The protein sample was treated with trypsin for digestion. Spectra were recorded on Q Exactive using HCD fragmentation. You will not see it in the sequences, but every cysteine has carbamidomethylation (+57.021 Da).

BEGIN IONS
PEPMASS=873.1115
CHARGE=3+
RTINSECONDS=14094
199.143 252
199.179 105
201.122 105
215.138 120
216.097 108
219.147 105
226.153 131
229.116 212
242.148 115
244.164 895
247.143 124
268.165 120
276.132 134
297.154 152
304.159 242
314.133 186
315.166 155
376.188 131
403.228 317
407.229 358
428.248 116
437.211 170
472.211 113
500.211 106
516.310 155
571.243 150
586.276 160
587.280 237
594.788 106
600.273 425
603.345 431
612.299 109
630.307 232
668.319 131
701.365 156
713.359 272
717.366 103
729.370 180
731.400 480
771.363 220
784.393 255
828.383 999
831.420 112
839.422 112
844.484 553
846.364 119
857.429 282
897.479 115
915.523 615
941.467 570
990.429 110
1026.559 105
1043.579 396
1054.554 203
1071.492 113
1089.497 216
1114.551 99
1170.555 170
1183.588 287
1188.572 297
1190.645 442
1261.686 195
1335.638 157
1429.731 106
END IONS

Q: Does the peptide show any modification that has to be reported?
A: The answer is no.

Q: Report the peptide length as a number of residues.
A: Residue count: 23.

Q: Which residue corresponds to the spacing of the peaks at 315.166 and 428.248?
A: Measured gap 113.082 versus residue mass 113.084: a match to leucine or isoleucine (L/I).

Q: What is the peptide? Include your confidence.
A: VSQLSDVQPTDWAFQALQSLVER (secure)

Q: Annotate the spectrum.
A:
297.154  b3-H2O
304.159  y2
314.133  PTD internal
315.166  b3
403.228  y3
428.248  b4
500.211  PTDW internal
516.310  y4
603.345  y5
612.299  b6-H2O
630.307  b6
729.370  b7
731.400  y6
839.422  b8-H2O
844.484  y7
857.429  b8
915.523  y8
1026.559  y9-NH3
1043.579  y9
1170.555  b11
1190.645  y10
1261.686  y11
1429.731  y12-H2O

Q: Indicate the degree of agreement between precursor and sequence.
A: The error is -2.2 ppm, given a calculated m/z of 873.1134.